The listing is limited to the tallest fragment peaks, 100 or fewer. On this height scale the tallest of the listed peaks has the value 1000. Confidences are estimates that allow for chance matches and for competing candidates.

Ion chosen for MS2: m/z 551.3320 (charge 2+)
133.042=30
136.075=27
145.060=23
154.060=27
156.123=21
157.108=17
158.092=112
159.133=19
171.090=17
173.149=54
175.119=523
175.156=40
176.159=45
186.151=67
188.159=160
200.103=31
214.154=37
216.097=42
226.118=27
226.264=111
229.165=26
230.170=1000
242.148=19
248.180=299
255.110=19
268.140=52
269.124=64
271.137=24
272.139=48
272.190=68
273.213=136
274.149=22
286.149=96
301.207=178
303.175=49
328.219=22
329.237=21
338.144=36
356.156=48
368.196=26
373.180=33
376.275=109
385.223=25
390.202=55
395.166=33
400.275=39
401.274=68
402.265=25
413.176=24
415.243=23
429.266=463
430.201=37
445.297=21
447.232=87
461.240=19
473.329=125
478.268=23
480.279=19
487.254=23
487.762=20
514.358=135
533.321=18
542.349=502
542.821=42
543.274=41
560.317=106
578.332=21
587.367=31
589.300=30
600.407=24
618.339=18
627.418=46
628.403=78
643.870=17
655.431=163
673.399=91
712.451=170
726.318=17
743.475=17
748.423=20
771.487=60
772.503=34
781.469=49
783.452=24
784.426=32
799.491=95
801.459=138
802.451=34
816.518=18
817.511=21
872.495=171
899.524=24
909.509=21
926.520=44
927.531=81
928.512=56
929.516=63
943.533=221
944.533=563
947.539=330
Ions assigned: 230.170 whole tag, 175.119 y1+, 542.349 b3+, 429.266 b2+, 301.207 b1+, 712.451 b5+, 655.431 b4+, 801.459 y7+, 273.213 a1+, 514.358 a3+, 158.092 y1-NH3+, 560.317 y5+, 286.149 y2-NH3+, 799.491 b6+, 673.399 y6+, 447.232 y4+, 927.531 b7+, 401.274 a2+, 771.487 a6+, 390.202 y3+, 303.175 y2+, 781.469 b6-H2O+, 216.097 int. SQ, 542.821 parent-NH3++, 214.154 int. QI-CO, 430.201 y4-NH3+, 373.180 y3-NH3+, 784.426 y7-NH3+, 783.452 y7-H2O+, 145.060 int. GS, 242.148 int. QI, 157.108 y1-H2O+
Assignment: [TMT6plex]-AQIIGSQR
Estimated confidence: near certain, 99%
PTMs: a TMT 6/10/11-plex tag on the N-terminus | Formula: C44[13C]4H85N14[15N]O14 | Mass error: -1.0 ppm | Backbone bonds with an ion: 7 of 7 | Protein: Threonine synthase-like 1 (THNSL1, Q8IYQ7) | Location: 418-425 | Measured neutral mass: 1100.649 Da | Residues the ladder does not order: none

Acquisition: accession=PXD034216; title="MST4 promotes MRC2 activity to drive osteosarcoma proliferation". Taxon: Homo sapiens. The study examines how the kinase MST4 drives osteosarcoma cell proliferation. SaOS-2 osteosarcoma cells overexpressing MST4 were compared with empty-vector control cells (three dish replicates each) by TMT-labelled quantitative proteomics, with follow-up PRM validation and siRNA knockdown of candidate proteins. Sample conditions: strain: SaOS-2; material: osteosarcoma cells; tmt mix: MST4 overexpression and empty vector control, three replicates each. The digest was prepared with trypsin. Data were collected with HCD fragmentation on Orbitrap Fusion.